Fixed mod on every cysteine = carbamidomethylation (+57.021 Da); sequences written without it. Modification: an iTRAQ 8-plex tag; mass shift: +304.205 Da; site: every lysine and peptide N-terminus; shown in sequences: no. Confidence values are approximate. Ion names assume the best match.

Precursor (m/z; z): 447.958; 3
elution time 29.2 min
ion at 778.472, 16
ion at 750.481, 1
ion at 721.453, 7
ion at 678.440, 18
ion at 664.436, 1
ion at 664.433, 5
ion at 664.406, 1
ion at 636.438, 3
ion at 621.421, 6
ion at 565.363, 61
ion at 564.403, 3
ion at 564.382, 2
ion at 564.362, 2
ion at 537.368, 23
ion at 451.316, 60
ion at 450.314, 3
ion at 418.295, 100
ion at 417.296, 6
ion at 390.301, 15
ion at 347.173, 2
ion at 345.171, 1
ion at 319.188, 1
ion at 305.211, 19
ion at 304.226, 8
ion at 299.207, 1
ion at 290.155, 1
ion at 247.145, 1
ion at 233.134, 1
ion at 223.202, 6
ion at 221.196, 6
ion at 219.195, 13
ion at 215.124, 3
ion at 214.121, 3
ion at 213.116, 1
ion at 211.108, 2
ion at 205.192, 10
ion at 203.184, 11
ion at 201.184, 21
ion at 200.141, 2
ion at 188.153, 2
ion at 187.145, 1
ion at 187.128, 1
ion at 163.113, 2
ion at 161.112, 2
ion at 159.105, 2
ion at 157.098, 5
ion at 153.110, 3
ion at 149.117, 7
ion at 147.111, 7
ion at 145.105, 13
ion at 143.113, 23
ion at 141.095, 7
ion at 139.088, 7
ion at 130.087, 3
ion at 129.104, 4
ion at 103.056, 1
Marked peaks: [(451.316, "y1"), (564.403, "y2"), (621.421, "y3"), (678.440, "y4"), (418.295, "b1"), (565.363, "b2"), (664.433, "b3"), (721.453, "b4"), (778.472, "b5"), (390.301, "a1"), (537.368, "a2"), (636.438, "a3"), (750.481, "a5"), (157.098, "int VG"), (247.145, "int FV"), (305.211, "intact tag")]
ID: IFVGGIK - 0.55 / LFVGGIK - 0.40
These differ only by I and L, which have the same mass.

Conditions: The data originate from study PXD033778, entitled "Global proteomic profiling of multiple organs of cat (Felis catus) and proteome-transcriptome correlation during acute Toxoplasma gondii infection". The sample analysed here came from Felis catus. The sample: time: 7 days post-infection. The proteins underwent trypsin digestion. The peptides were measured on TripleTOF 5600.